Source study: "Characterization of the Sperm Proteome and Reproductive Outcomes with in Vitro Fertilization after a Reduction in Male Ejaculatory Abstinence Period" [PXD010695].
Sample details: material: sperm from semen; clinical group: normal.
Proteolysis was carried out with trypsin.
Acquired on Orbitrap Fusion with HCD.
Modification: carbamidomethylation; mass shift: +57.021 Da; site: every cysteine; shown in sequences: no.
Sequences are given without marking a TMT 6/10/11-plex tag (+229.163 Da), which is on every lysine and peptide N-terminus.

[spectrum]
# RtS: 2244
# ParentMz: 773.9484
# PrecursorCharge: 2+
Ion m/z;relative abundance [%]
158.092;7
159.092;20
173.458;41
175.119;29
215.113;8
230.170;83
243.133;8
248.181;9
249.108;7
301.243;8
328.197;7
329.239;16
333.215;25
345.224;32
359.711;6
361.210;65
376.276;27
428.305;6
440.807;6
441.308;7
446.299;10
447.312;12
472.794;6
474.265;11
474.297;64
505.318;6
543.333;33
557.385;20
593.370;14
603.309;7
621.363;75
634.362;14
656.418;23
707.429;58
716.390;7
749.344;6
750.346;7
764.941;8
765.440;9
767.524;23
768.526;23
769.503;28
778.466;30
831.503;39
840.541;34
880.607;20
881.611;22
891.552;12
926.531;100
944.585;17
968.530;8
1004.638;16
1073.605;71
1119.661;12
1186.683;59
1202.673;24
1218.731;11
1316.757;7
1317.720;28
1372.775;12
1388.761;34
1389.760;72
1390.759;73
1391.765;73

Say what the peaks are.
y1 +R: 175.119
y3 +LG: 345.224
y4 +E: 474.265
y5 +E: 603.309
y6 +L: 716.390
y8 +PL: 926.531
y10 +LF: 1186.683
b1 +M: 361.210
b2 +L: 474.297
b3 +F: 621.363
b5 +PL: 831.503
b6 +L: 944.585
b8 +EE: 1202.673
b10 +LG: 1372.775
y1-NH3: 158.092
y2-NH3: 215.113
y3-NH3: 328.197
a1: 333.215
a2: 446.299
a3: 593.370
precursor-H2O 2+: 764.941
precursor-NH3 2+: 765.440
int(LE): 243.133
cleaved tag: 230.170

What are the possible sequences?
MLFPLLEELGR, near certain

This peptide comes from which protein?
Protein disulfide-isomerase-like protein of the testis (PDILT, Q8N807), residues 422 to 432.